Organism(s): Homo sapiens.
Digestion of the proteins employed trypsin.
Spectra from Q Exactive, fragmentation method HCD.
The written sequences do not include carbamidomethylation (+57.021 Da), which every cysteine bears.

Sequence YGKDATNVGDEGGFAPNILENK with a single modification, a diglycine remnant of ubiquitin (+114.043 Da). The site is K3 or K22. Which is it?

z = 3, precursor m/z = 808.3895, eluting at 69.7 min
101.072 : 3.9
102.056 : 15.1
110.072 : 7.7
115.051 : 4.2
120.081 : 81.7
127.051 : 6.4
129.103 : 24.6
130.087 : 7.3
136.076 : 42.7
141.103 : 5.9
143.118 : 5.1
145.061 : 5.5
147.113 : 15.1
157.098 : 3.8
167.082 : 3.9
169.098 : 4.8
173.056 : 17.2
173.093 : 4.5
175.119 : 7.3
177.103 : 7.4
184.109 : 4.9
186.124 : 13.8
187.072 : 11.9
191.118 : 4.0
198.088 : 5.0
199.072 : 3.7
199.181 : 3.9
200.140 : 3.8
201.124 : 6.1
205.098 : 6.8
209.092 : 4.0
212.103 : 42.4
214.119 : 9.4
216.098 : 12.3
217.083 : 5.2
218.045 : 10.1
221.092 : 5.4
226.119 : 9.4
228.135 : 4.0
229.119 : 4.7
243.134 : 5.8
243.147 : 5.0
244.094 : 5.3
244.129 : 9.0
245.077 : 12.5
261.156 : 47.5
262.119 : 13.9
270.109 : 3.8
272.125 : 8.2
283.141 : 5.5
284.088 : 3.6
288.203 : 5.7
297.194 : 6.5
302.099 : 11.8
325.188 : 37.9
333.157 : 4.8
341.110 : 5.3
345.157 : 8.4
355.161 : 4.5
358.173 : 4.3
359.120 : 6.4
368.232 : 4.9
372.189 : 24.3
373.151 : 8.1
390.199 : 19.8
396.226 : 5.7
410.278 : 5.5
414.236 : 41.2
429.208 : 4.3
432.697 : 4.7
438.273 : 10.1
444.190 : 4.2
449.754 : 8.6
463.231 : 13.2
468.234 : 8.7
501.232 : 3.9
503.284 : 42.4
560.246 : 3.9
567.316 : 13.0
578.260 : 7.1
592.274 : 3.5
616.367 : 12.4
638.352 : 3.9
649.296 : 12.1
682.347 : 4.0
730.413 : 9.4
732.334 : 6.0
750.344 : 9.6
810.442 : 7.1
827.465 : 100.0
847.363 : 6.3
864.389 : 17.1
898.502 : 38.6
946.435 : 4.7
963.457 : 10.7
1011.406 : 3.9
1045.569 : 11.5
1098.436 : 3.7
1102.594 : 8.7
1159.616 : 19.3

The modification resides on K3; written in full, YGK[+114.0429]DATNVGDEGGFAPNILENK. Putting the modification on K3 matches y7²⁺ at 414.236, y4 at 503.284 and y7 at 827.465; putting it on K22 does not.

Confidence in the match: very strong
Fragment assignments: 827.465 = y7, 120.081 = imm. F, 261.156 = y2, 136.076 = imm. Y, 212.103 = int PN, 503.284 = y4, 414.236 = y7²⁺, 898.502 = y8, 325.188 = int PNI, 129.103 = y1-H2O, 372.189 = y3-H2O, 390.199 = y3, 1159.616 = y11, 173.056 = int GD, 864.389 = b7, 147.113 = y1, 102.056 = imm. E, 262.119 = int GGF, 186.124 = int NV-CO, 463.231 = b3, 567.316 = int PNILE, 245.077 = int DE, 616.367 = y5, 216.098 = int TN, 649.296 = b5, 187.072 = int DA, 302.099 = int GDE, 1045.569 = y9, 963.457 = b8, 438.273 = int PNIL, 750.344 = b6, 730.413 = y6, 214.119 = int NV, 244.129 = y2-NH3, 1102.594 = y10, 449.754 = y8²⁺, 272.125 = int VGD, 177.103 = int GF-CO, 130.087 = y1-NH3, 810.442 = y7-NH3, 578.260 = b4, 205.098 = int GF, 359.120 = int GDEG, 732.334 = b6-H2O, 141.103 = int AP-CO, 243.134 = int LE, 396.226 = int APNI, 145.061 = int GD-CO, 283.141 = int APN, 221.092 = b2, 244.094 = int EN, 217.083 = int DE-CO, 198.088 = int TN-H2O, 243.147 = y2-H2O, 184.109 = int PN-CO, 169.098 = int AP, 333.157 = int GGFA, 432.697 = b7²⁺, 946.435 = b8-NH3, 173.093 = int AT, 429.208 = int K[+114.0429]DA, 358.173 = int K[+114.0429]D, 115.051 = int GG, 228.135 = int NI, 560.246 = b4-H2O, 200.140 = int NI-CO, 157.098 = int VG, 284.088 = int GDE-H2O